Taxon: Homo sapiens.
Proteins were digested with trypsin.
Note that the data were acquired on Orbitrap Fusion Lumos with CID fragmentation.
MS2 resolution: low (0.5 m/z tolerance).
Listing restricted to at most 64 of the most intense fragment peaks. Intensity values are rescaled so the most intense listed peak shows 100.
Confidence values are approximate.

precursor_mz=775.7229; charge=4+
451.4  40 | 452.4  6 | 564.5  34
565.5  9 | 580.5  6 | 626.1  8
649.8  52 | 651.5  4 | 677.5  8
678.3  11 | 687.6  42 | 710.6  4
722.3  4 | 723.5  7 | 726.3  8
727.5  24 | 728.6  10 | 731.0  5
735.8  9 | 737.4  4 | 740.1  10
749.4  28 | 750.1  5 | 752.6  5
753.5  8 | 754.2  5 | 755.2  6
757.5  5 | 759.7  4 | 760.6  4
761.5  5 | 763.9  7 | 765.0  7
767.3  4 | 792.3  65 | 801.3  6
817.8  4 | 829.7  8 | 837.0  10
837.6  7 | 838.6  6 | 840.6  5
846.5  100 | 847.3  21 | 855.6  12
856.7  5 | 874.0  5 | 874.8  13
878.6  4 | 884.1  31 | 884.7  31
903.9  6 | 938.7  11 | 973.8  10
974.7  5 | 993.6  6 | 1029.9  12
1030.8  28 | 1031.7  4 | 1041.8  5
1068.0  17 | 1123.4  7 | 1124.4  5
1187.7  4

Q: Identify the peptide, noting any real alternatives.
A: (+304.21)-LLGIHTQTRPVIIQALWQYIK(+304.21) [99%]

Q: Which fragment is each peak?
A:
846.5: b19^3
792.3: b18^3
649.8: b15^3
687.6: b16^3
451.4: y1
564.5: y2
884.1: b20^3
727.5: y3
855.6: y4
728.6: y3 M+1
973.8: b15^2
565.5: y2 M+1
677.5: y8^2
837.6: y4-H2O
452.4: y1 M+1
856.7: y4 M+1
1041.8: y5

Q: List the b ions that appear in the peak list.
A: b15, b16, b18, b19 and b20.

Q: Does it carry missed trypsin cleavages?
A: The peptide contains none.

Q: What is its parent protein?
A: SWI/SNF-related matrix-associated actin-dependent regulator of chromatin subfamily D member 1 (SMARCD1, Q96GM5), residues 304 to 324.